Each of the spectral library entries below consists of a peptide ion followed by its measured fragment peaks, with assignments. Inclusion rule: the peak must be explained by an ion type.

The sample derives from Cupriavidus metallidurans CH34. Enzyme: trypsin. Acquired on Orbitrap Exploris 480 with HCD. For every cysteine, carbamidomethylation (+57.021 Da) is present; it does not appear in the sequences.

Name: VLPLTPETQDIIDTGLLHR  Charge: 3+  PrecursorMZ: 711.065
- 175.1184: 634 "y(1)"
- 185.1646: 757 "a(2)"
- 213.1599: 225 "b(2)"
- 310.1389: 102 "internal TPE-H2O"
- 312.1927: 504 "internal PLT"
- 328.1504: 143 "internal TPE"
- 348.7119: 104 "y(6)++"
- 425.2607: 210 "y(3)"
- 595.3661: 312 "y(5)"
- 684.3178: 136 "internal PETQDI"
- 696.4179: 679 "y(6)"
- 795.4218: 112 "y(14)-H2O++"
- 804.4255: 244 "y(14)++"
- 804.9247: 379 "y(14)++ isotope"
- 811.4424: 999 "y(7)"
- 854.9512: 121 "y(15)++"
- 924.5233: 808 "y(8)"
- 1037.5985: 193 "y(9)"
- 1152.6287: 319 "y(10)"
- 1280.6906: 139 "y(11)"
- 1381.7533: 239 "y(12)"
- 1382.7501: 242 "y(12) isotope"
- 1607.8403: 198 "y(14)"
Estimated probability: 99%

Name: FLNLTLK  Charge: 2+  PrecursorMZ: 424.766
- 120.0807: 999 "Imm-F"
- 129.1022: 68 "y(1)-H2O"
- 130.0860: 37 "y(1)-NH3"
- 147.1127: 94 "y(1)"
- 187.1442: 23 "internal LT-CO"
- 200.1392: 51 "internal LN-CO"
- 215.1387: 17 "internal LT"
- 228.1344: 122 "internal LN"
- 233.1647: 266 "a(2)"
- 242.1859: 11 "y(2)-H2O"
- 260.1965: 90 "y(2)"
- 261.1591: 45 "b(2)"
- 311.1708: 94 "internal NLT-H2O"
- 329.1816: 50 "internal NLT"
- 341.2183: 14 "internal LNL"
- 361.2440: 96 "y(3)"
- 375.2025: 13 "b(3)"
- 442.2642: 21 "internal LNLT"
- 474.3298: 38 "y(4)"
- 570.3616: 10 "y(5)-H2O"
- 571.3500: 35 "y(5)-NH3"
- 588.3716: 180 "y(5)"
- 701.4552: 110 "y(6)"
Estimated probability: 99%

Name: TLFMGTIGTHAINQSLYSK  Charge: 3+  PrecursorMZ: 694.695
- 187.1440: 999 "a(2)"
- 215.1391: 347 "b(2)"
- 216.1376: 49 "y(2)-H2O"
- 234.1439: 161 "y(2)"
- 251.1228: 118 "internal FM-CO"
- 279.1151: 26 "internal FM"
- 336.1373: 38 "internal FMG"
- 362.2067: 45 "b(3)"
- 397.2089: 105 "y(3)"
- 510.2935: 30 "y(4)"
- 532.2637: 24 "b(5)-H2O"
- 580.8040: 25 "y(10)++"
- 597.3275: 31 "y(5)"
- 659.8422: 41 "y(12)++"
- 786.4081: 34 "y(15)-H2O++"
- 795.4252: 65 "y(15)++"
- 795.9212: 74 "y(15)++ isotope"
- 839.4269: 64 "y(7)"
- 860.9454: 35 "y(16)++"
- 916.4685: 27 "b(17)-NH3++"
- 934.4808: 39 "y(17)++"
- 952.5182: 60 "y(8)"
- 1023.5455: 81 "y(9)"
- 1160.6016: 45 "y(10)"
- 1318.6809: 83 "y(12)"
Estimated probability: 99%

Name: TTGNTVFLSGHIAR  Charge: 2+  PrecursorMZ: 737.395
- 172.0710: 50 "internal GN"
- 175.1050: 80 "a(2)"
- 175.1214: 80 "y(1)"
- 185.0912: 93 "b(2)-H2O"
- 203.1028: 130 "b(2)"
- 242.1130: 65 "b(3)-H2O"
- 246.1571: 63 "y(2)"
- 255.1074: 89 "internal TGN-H2O"
- 273.1215: 58 "internal TGN"
- 374.1674: 81 "b(4)"
- 457.2047: 55 "b(5)-H2O"
- 553.3216: 118 "y(5)"
- 640.3510: 434 "y(6)"
- 753.4364: 345 "y(7)"
- 900.5042: 999 "y(8)"
- 999.5681: 360 "y(9)"
- 1100.6187: 161 "y(10)"
- 1271.6830: 158 "y(12)"
Estimated probability: 99%